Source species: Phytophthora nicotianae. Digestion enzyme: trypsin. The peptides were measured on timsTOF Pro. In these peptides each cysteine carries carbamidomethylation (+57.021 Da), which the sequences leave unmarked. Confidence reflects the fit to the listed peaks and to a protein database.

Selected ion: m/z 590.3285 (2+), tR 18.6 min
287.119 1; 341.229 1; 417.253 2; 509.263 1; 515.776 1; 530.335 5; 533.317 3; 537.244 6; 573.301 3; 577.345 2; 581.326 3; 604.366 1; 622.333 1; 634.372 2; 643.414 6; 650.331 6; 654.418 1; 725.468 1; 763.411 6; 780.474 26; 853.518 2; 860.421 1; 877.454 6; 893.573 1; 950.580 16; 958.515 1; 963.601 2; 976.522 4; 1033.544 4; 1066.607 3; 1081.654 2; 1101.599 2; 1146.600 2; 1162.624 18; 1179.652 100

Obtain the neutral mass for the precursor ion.
1178.642 Da, from (m/z − 1.00728) × 2.

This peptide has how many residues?
Residue count: 11.

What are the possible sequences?
NDGIHIINVGK
ID confidence: 0.99

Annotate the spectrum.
{"530.335": "y5", "643.414": "y6 +I", "780.474": "y7 +H", "950.580": "y9 +GI", "537.244": "b5", "650.331": "b6 +I", "763.411": "b7 +I", "877.454": "b8 +N", "976.522": "b9 +V", "1033.544": "b10 +G", "860.421": "b8-NH3", "958.515": "b9-H2O", "622.333": "a6", "581.326": "precursor-H2O++", "1179.652": "precursor"}

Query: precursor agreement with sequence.
Computed m/z 590.3277, giving +1.4 ppm error.